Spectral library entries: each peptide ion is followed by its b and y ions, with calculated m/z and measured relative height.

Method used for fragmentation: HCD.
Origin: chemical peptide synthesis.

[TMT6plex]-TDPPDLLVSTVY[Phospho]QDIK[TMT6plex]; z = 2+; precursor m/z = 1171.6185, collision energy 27
331.218/30 <b_1>
376.276/80 <y_1>
446.245/999 <b_2>
489.360/140 <y_2>
543.298/10 <b_3>
604.387/20 <y_3>
732.445/10 <y_4>
755.377/120 <b_5>
868.461/20 <b_6>
949.000/110 <y_14 2+>
975.475/30 <y_5>
981.545/30 <b_7>
1080.614/70 <b_8>
1167.646/10 <b_9>
1175.591/20 <y_7>
1262.623/60 <y_8>
1361.692/20 <y_9>
1587.860/70 <y_11>
1702.887/20 <y_12>
1853.877/30 <b_14>
1896.992/240 <y_14>
1966.961/10 <b_15>

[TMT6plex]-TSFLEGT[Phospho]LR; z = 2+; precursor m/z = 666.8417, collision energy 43
175.119/999 <y_1>
288.203/450 <y_2>
331.218/340 <b_1>
418.250/420 <b_2>
565.318/749 <b_3>
678.402/480 <b_4>
807.445/340 <b_5>
864.466/110 <b_6>

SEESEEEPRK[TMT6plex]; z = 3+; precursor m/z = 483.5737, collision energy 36
217.082/440 <b_2>
315.218/689 <y_3 2+>
346.124/40 <b_3>
376.276/250 <y_1>
379.740/140 <y_4 2+>
444.261/230 <y_5 2+>
508.782/200 <y_6 2+>
552.298/779 <y_7 2+>
616.820/999 <y_8 2+>
681.341/120 <y_9 2+>

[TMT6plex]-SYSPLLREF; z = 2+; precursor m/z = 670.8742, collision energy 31
166.086/80 <y_1>
317.202/250 <b_1>
451.230/80 <y_3>
480.266/180 <b_2>
523.813/739 <b_7 2+>
567.298/539 <b_3>
588.335/490 <b_8 2+>
774.451/360 <y_6>
777.434/999 <b_5>
861.483/340 <y_7>
890.518/460 <b_6>
1024.546/390 <y_8>

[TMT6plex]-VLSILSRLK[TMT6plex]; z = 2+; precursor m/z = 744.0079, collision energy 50
329.239/999 <b_1>
376.276/509 <y_1>
442.323/539 <b_2>
489.360/280 <y_2>
529.355/869 <b_3>
642.439/350 <b_4>
645.461/50 <y_3>
732.493/70 <y_4>
755.523/190 <b_5>
842.555/90 <b_6>
845.577/80 <y_5>
958.661/50 <y_6>
998.656/30 <b_7>
1045.693/80 <y_7>
1158.777/120 <y_8>

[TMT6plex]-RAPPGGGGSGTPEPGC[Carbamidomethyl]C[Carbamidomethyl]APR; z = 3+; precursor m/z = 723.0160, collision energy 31
175.119/20 <y_1>
272.172/50 <y_2>
343.209/20 <y_3>
354.721/20 <b_5 2+>
383.232/20 <b_6 2+>
386.271/50 <b_1>
409.176/500 <y_7 2+>
411.743/20 <b_7 2+>
440.254/30 <b_8 2+>
457.308/70 <b_2>
473.697/10 <y_8 2+>
483.770/90 <b_9 2+>
503.239/30 <y_4>
512.280/220 <b_10 2+>
522.224/330 <y_9 2+>
562.804/999 <b_11 2+>
572.747/40 <y_10 2+>
611.331/30 <b_12 2+>
675.852/729 <b_13 2+>
720.292/70 <y_6>
752.889/20 <b_15 2+>
765.457/10 <b_6>
817.344/939 <y_7>
822.478/10 <b_7>
832.904/30 <b_16 2+>
855.870/120 <y_18 2+>
879.500/30 <b_8>
912.920/40 <b_17 2+>
946.387/90 <y_8>
948.438/70 <b_18 2+>
966.532/40 <b_9>
996.965/20 <b_19 2+>
1023.553/70 <b_10>
1043.440/899 <y_9>
1124.601/290 <b_11>
1144.487/30 <y_10>
1201.509/60 <y_11>
1350.696/90 <b_13>

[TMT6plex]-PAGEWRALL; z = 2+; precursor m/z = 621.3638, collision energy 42
132.102/70 <y_1>
245.186/80 <y_2>
398.260/210 <b_2>
455.282/260 <b_3>
463.756/400 <b_6 2+>
472.324/80 <y_4>
499.274/60 <b_7 2+>
555.817/40 <b_8 2+>
584.324/999 <b_4>
658.404/519 <y_5>
770.403/170 <b_5>
787.446/170 <y_6>
844.468/100 <y_7>
915.505/110 <y_8>
926.505/30 <b_6>